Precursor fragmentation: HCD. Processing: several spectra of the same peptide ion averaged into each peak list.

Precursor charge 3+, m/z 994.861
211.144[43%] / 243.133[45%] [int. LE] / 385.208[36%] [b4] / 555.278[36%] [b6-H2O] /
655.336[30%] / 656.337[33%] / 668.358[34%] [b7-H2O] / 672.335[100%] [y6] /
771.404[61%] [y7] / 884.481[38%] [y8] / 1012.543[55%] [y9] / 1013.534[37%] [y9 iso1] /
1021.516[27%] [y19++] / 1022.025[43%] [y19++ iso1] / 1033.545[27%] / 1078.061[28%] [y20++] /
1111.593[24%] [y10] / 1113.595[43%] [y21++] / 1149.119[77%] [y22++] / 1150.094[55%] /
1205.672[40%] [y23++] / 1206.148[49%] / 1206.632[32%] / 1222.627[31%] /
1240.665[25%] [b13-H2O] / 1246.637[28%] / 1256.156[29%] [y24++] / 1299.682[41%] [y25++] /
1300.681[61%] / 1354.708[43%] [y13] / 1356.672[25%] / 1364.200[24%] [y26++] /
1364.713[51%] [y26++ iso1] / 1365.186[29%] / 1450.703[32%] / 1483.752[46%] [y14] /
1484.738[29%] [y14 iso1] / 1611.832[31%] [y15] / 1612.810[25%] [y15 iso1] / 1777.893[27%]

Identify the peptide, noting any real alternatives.
AALESTLAAITESLKEGDAVQLVGFGTF[+15.9949]K, firm, 99%